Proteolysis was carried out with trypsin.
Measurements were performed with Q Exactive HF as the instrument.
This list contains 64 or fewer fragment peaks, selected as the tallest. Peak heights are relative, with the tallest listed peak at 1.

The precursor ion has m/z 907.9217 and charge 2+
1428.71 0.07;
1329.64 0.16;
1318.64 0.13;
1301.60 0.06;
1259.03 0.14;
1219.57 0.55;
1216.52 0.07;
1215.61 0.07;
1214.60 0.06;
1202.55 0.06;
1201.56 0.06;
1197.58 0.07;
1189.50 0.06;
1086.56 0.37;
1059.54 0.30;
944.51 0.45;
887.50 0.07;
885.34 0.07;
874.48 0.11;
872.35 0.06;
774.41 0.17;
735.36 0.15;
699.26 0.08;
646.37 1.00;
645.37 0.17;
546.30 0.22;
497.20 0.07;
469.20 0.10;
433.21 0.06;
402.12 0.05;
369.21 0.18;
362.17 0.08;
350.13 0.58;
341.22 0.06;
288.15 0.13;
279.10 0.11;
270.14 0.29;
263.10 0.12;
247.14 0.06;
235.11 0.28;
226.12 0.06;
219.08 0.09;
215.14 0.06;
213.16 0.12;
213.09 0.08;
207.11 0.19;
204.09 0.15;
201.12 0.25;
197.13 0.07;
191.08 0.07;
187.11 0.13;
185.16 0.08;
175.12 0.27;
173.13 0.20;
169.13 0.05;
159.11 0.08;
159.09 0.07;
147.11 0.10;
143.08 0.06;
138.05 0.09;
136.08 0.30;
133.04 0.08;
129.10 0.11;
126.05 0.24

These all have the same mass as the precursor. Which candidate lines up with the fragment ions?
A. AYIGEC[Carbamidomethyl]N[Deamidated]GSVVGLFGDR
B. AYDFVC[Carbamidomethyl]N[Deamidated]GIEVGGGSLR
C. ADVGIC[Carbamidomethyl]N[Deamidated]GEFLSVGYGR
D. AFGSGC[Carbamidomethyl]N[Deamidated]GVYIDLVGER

Choice B, AYDFVC[Carbamidomethyl]N[Deamidated]GIEVGGGSLR. Match counts for b and y ions: 2 for A, 11 for B, 1 for C and 1 for D.

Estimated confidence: firm
Peak identities:
C(cam) immonium	133.04
Y immonium	136.08
y1	175.12
a2	207.11
b2	235.11
b3	350.13
internal DFV	362.17
b4	497.20
y6	546.30
y7	645.37
y8	774.41
y10	944.51
y11	1059.54
y12-H2O	1201.56
y12-NH3	1202.55
y12	1219.57
y13	1318.64